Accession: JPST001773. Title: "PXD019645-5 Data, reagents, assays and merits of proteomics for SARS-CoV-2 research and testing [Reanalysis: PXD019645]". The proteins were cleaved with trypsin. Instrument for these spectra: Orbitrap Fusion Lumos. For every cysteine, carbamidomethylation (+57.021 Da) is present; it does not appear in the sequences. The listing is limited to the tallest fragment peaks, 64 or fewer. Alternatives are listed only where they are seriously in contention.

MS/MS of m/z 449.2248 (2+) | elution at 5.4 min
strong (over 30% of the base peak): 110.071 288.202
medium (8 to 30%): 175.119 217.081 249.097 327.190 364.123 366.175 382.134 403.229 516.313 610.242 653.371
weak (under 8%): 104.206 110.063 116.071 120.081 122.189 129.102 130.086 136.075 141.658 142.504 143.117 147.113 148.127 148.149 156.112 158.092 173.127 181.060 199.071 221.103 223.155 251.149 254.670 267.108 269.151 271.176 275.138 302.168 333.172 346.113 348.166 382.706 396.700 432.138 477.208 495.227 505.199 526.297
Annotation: {"y1 +R": 175.119, "y2 +I": 288.202, "y3 +D": 403.229, "y4 +L": 516.313, "y5 +H": 653.371, "y5 2+": 327.190, "b3 +DEH": 382.134, "b5 +LD": 610.242, "y1-NH3": 158.092, "y2-NH3": 271.176, "y6-H2O 2+": 382.706, "b3-H2O": 364.123, "b4-H2O": 477.208, "a2": 217.081, "HL-CO internal": 223.155, "EH-H2O internal": 249.097, "HL internal": 251.149, "EH internal": 267.108, "HLD internal": 366.175, "immonium H": 110.071}
Call: DEHLDIR (98%)
Mods: none
Elemental formula: C37H60N12O14
Calculated monoisotopic mass: 896.4352 Da
Precursor mass error: -0.2 ppm
Intensity explained: 79%
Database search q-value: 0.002
Neutral mass: 896.435 Da
Residues whose order the peaks leave open: D1-E2